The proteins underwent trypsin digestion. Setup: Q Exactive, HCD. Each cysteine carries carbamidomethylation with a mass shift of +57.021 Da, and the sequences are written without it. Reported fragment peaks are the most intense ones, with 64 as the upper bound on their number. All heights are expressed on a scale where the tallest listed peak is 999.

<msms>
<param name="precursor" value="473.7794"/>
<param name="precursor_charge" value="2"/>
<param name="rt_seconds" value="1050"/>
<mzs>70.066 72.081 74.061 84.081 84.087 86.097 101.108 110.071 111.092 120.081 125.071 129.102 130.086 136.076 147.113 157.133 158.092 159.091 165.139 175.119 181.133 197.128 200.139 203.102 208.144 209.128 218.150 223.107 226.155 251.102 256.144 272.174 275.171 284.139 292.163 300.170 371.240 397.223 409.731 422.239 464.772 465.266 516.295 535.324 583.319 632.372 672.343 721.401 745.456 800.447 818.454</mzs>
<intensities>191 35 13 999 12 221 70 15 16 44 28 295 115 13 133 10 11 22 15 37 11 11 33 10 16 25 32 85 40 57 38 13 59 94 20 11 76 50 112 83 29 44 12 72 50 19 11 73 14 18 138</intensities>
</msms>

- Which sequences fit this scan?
  KPWLFGAK
ID confidence: 0.99
Other contenders: none

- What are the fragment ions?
  imm. P 70.066
imm. K-NH3 84.081
imm. L/I 86.097
a1 101.108
imm. F 120.081
y1-H2O 129.102
y1-NH3 130.086
y1 147.113
imm. W 159.091
y2-H2O 200.139
b2-H2O 208.144
b2-NH3 209.128
y2 218.150
b2 226.155
internal-PW-CO 256.144
internal-WL-CO 272.174
y3 275.171
internal-PW 284.139
internal-WL 300.170
internal-PWL 397.223
y7++ 409.731
y4 422.239
prec-H2O++ 464.772
prec-NH3++ 465.266
y5 535.324
y6 721.401
b7 800.447
y7 818.454